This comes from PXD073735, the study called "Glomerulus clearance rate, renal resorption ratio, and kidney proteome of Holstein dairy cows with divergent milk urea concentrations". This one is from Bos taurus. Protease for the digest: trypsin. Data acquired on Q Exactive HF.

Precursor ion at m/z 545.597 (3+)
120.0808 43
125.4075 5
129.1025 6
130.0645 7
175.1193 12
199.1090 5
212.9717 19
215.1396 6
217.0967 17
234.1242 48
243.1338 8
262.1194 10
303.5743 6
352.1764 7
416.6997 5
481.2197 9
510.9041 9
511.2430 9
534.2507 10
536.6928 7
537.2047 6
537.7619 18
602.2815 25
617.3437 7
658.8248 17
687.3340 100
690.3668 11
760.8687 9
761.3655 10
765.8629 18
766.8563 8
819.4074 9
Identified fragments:
120.08  imm(F)
175.12  y1
215.14  LE-CO internal
234.12  a2
243.13  LE internal
262.12  b2
352.18  y5++
416.70  y6++
481.22  y7++
537.76  y8++
602.28  y9++
658.82  y10++
687.33  y11++
760.87  y12++
761.37  y12++ M+1
Sequence: NFGLELEENEERR
ID confidence: very high, 99%
PTMs: none
Molecular formula: C68H107N21O26
Explained intensity: 67%
Protein: Small integral membrane protein 24 (SMIM24, E1BI71)
Protein positions: 112-124
Precursor neutral mass: 1633.769 Da
Stretches of unproven order: N9-R12